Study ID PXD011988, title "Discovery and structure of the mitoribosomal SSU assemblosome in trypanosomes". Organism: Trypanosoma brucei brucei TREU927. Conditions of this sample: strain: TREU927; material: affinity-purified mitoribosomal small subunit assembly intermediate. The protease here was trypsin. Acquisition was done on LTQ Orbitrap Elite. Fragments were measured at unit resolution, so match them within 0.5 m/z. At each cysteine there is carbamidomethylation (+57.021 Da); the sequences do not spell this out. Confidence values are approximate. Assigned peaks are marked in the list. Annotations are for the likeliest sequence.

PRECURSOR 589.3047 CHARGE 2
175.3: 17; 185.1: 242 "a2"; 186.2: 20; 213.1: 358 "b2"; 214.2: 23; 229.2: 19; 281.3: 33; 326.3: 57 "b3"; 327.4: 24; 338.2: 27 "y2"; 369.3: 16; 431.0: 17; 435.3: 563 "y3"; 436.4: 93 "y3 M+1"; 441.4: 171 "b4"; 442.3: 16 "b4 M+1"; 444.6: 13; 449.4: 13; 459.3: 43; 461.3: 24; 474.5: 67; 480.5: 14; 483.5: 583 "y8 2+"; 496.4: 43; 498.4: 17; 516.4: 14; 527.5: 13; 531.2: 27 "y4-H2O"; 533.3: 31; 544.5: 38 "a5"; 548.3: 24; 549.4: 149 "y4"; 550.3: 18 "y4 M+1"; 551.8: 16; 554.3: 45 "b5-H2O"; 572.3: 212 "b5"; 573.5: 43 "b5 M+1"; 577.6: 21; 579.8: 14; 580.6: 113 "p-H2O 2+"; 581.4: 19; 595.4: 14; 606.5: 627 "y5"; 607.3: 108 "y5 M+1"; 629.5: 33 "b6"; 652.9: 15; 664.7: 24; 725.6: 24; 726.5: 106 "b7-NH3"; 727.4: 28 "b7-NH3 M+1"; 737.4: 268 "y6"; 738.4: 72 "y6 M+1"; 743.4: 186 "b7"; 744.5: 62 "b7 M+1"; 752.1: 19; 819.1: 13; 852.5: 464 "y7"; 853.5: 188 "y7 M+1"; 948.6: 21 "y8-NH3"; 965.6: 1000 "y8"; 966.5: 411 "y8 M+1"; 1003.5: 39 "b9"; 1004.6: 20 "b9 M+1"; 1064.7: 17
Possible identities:
  LVLDMGNPYR (99%)
Modified residues: none
Formula: C52H84N14O15S
Calculated monoisotopic mass: 1176.5961 Da
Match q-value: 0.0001
Protein match: Tetratricopeptide repeat (Tb06.4F7.470, Q585Z1)
Protein's organism: Trypanosoma brucei
Measured neutral mass: 1176.595 Da
Order not fixed by the main ion series: L1-V2